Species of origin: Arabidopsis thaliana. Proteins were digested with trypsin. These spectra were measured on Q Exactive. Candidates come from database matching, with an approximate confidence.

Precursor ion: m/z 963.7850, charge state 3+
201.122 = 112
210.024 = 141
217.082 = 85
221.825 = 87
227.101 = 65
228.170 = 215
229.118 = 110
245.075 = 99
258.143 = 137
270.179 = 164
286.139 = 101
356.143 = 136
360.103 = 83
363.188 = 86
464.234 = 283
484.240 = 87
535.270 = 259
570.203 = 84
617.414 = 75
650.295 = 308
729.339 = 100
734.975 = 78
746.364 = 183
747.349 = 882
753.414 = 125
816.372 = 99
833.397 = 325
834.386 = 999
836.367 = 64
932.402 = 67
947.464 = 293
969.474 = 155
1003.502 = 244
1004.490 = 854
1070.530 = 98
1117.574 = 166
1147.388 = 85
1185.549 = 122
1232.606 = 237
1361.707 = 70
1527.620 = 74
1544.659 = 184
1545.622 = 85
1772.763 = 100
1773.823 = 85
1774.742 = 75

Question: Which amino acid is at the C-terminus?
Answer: It is lysine (K).

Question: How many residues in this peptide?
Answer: The peptide has 27 residues.

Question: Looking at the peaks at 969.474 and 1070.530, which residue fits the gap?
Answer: They sit 101.056 apart, and that matches threonine (T) (residue mass 101.048).

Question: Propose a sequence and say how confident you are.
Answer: GIVKPEESETDEDDLDLGISPN[Deamidated]ATSEK
Chance of being right: 99%

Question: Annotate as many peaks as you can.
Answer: 201.122 = internal-IS, 217.082 = internal-ES, 227.101 = internal-PE, 228.170 = internal-VK, 229.118 = internal-DL, 245.075 = internal-DE, 258.143 = y2-H2O+, 270.179 = b3+, 286.139 = internal-DLG, 356.143 = internal-PEE, 360.103 = internal-DED, 363.188 = y3+, 464.234 = y4+, 484.240 = internal-KPEE, 535.270 = y5+, 650.295 = y6+, 729.339 = y7-H2O+, 747.349 = y7+, 753.414 = b7+, 816.372 = y8-H2O+, 834.386 = y8+, 947.464 = y9+, 969.474 = b9+, 1004.490 = y10+, 1070.530 = b10+, 1117.574 = y11+, 1185.549 = b11+, 1232.606 = y12+, 1527.620 = b14-NH3+, 1544.659 = b14+, 1772.763 = b16+

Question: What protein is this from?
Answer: Transcription termination factor MTERF9, chloroplastic (MTERF9, Q9FM80), residues 122 to 148; it is shared, with other genes numbering 3.

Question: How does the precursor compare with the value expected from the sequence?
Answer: Referenced to the computed m/z of 963.7839, the error is +1.1 ppm.